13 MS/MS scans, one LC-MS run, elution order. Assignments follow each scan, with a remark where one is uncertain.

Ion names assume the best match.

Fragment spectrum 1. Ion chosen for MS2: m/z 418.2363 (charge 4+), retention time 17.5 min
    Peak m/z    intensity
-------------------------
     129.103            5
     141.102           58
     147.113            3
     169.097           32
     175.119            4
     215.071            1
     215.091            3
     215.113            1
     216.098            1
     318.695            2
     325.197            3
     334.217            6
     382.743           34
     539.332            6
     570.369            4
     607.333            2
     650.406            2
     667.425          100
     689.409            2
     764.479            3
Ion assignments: no ion series assigned
Interpretation: none found

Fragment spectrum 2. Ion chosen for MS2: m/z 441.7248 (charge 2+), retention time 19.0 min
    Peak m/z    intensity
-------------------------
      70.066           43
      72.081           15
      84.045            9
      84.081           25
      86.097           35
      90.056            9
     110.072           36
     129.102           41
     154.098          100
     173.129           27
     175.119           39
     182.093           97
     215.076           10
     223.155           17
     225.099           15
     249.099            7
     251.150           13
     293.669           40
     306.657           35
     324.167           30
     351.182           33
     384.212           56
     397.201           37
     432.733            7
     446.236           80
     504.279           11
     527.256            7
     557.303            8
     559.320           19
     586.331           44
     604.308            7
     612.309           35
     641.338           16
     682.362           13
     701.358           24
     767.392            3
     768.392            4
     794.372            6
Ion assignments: no ion series assigned
Interpretation: no confident match

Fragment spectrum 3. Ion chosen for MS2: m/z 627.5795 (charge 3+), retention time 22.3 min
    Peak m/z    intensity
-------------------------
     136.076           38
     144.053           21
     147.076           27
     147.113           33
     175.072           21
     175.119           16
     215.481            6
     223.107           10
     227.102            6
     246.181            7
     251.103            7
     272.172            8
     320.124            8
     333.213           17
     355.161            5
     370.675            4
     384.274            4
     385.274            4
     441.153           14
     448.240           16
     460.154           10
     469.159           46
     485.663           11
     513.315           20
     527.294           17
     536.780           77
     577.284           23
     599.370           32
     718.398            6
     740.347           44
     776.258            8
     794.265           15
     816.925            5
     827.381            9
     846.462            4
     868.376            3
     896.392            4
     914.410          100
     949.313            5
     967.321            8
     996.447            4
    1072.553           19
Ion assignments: no ion series assigned
Interpretation: not identified

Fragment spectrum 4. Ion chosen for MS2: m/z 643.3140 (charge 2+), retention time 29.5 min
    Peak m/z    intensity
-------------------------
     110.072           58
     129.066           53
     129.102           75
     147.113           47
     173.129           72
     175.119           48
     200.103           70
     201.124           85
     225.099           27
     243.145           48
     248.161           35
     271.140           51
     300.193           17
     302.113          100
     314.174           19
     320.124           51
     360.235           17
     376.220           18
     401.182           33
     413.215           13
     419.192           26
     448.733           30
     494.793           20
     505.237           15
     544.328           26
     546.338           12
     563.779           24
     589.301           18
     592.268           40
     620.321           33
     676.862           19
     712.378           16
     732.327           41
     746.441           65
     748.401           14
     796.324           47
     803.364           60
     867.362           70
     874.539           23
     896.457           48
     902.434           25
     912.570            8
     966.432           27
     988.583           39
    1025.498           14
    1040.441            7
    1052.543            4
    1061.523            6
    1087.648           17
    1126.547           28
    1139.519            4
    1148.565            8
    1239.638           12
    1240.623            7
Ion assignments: no ion series assigned
Interpretation: unidentified

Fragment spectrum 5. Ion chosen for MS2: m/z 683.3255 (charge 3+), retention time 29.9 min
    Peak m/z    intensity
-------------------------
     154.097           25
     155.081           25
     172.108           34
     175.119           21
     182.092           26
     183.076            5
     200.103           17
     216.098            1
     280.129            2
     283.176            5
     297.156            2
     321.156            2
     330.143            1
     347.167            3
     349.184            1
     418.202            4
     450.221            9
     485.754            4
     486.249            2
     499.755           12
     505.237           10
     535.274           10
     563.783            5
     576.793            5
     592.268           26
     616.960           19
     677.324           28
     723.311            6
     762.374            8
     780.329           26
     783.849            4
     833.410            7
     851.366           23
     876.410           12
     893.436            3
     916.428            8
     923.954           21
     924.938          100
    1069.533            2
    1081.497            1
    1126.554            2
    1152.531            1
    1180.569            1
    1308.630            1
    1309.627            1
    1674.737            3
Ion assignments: no ion series assigned
Interpretation: not identified

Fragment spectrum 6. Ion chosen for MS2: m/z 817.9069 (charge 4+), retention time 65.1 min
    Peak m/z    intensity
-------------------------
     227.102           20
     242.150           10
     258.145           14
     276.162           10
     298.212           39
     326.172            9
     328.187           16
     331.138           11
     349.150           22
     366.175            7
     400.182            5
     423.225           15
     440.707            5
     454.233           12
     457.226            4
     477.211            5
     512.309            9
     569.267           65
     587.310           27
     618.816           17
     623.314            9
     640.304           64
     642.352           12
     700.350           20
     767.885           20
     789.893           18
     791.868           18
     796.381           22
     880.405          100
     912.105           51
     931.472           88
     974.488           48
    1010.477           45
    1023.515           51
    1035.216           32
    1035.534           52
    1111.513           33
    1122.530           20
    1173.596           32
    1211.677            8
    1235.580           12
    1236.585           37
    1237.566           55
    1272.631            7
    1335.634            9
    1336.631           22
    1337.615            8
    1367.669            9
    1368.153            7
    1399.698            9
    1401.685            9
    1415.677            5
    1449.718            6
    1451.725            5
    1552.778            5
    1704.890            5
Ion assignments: no ion series assigned
Interpretation: no peptide assigned

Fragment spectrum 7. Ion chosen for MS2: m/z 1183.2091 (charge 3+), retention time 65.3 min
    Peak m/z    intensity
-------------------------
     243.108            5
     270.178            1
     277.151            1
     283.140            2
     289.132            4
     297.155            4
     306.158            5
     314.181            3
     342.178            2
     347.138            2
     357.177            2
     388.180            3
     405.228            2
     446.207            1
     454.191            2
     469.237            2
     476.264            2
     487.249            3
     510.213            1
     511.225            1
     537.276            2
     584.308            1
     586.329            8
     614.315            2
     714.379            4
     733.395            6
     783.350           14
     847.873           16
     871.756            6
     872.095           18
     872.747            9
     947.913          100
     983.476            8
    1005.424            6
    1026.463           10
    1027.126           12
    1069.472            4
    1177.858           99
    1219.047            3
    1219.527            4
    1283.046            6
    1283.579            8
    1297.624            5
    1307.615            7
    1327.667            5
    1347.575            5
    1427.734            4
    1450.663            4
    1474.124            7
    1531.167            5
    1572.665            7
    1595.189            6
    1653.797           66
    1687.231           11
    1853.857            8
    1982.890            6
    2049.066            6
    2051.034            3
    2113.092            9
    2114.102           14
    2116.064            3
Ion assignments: no ion series assigned
Interpretation: no peptide assigned

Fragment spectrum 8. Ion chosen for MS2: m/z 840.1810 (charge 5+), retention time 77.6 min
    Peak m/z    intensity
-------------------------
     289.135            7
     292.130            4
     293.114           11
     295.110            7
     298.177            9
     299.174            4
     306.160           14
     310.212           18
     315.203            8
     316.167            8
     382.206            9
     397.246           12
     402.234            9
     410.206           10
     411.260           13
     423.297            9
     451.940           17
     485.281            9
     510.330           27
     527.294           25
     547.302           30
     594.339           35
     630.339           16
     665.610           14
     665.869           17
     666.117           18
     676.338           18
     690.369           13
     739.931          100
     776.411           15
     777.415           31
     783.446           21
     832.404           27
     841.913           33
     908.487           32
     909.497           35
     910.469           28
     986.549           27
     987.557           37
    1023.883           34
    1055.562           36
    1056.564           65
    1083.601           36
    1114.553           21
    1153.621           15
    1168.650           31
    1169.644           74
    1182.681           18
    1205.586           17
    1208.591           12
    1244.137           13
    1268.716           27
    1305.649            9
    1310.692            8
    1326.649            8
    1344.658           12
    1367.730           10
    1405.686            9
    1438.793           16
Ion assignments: no ion series assigned
Interpretation: no reliable match

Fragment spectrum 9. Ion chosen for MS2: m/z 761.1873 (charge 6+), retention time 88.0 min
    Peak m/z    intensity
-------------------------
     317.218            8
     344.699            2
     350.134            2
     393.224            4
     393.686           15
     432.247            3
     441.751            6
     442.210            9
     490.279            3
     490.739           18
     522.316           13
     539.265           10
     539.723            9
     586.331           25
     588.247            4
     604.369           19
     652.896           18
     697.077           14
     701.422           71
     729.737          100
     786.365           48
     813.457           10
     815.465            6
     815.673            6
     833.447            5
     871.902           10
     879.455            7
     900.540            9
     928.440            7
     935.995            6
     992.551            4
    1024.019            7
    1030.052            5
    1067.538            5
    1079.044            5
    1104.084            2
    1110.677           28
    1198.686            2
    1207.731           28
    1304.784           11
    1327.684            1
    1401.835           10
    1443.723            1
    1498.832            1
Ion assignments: no ion series assigned
Interpretation: no peptide assigned

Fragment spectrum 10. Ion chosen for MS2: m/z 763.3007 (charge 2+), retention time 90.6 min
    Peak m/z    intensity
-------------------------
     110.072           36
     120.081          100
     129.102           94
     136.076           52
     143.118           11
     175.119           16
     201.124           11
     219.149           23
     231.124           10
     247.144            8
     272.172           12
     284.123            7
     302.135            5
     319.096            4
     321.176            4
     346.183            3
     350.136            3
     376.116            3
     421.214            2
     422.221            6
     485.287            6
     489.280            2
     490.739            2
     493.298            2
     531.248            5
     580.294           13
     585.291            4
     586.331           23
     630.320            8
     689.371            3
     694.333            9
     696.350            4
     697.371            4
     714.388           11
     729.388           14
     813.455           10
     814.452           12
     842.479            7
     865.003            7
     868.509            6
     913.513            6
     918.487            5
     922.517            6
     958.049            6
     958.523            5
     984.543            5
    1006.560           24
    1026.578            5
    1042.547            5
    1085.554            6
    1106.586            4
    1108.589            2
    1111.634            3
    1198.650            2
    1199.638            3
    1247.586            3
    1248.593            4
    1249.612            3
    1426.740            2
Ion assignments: no ion series assigned
Interpretation: unidentified
Several fragments fit a peptide of similar m/z: TRTGDVVLAEPADFESLLLSRPVLEGLR (4+), giving 175.119 = y1, 630.320 = b6, 729.388 = b7, 842.479 = b8, 913.513 = b9, 1042.547 = b10

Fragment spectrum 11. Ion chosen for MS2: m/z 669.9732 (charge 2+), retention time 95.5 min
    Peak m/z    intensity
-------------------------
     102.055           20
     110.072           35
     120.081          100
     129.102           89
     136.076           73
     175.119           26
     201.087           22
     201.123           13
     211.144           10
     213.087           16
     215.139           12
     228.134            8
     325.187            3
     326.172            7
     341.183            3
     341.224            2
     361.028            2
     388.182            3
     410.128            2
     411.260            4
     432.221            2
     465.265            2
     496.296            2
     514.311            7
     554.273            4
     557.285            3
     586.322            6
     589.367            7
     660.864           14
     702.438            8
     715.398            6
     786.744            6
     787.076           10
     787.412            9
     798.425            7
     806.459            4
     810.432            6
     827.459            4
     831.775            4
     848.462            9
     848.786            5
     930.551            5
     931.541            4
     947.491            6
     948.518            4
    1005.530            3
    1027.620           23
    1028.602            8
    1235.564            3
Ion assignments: no ion series assigned
Interpretation: not identified

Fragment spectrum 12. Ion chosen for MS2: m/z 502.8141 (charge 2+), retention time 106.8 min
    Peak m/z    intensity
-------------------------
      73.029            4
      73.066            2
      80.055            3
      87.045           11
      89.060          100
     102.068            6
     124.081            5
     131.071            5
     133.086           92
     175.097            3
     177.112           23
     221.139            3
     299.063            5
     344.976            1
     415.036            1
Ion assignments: no ion series assigned
Interpretation: unknown

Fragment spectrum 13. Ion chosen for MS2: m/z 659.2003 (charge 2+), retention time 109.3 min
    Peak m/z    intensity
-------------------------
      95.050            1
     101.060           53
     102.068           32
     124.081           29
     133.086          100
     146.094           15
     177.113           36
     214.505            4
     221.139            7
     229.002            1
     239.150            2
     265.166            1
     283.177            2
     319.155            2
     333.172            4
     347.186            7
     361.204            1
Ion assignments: no ion series assigned
Interpretation: no peptide assigned

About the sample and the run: The sample under study is from Mus musculus. Conditions of this sample: material: nuclear extract; extract: GFP-trap immunoprecipitate. Protease used: trypsin. Data were collected with HCD fragmentation on Q Exactive HF-X.